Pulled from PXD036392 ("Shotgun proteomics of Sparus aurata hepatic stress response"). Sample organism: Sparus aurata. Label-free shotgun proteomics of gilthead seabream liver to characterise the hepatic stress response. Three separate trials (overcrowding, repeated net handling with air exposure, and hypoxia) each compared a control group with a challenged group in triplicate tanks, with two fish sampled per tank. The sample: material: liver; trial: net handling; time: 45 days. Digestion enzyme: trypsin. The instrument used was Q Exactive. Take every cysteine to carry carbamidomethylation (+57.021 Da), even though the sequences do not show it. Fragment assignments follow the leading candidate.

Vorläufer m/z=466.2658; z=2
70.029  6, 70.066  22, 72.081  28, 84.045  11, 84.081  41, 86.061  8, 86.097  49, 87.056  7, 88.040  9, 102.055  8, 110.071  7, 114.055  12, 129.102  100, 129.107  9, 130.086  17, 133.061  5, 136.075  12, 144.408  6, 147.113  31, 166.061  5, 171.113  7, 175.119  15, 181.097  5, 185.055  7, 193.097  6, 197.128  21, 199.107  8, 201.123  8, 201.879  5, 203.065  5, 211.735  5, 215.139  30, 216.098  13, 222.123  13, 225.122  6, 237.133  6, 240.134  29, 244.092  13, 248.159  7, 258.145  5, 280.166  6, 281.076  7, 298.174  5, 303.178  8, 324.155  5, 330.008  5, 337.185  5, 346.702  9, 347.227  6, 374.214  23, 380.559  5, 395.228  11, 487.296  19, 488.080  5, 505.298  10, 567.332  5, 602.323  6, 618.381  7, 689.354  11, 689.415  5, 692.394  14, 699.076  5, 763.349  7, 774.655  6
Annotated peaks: y1 +K = 147.113; y2 +T = 248.159; y3 +F = 395.228; y5++ +TV = 298.174; y6 +P = 692.394; y6++ = 346.702; b2 +[Gln->pyro-Glu]-QK = 240.134; b3 +P = 337.185; y1-H2O = 129.102; y1-NH3 = 130.086; b2-H2O = 222.123; a1 = 84.045; imm. P = 70.066; imm. V = 72.081; imm. K-NH3 = 84.081
Peptide: [Gln->pyro-Glu]-QKPTVFTK, fairly confident
Theoretical neutral mass: 930.5175 Da
Precursor mass error: -0.5 ppm
Matched intensity: 43%
Cleavages seen: 5 of 7
Protein: Elastase 2 like (LOC115584357, A0A671X6W7)
Position in protein: 246-253
Taxon: Sparus aurata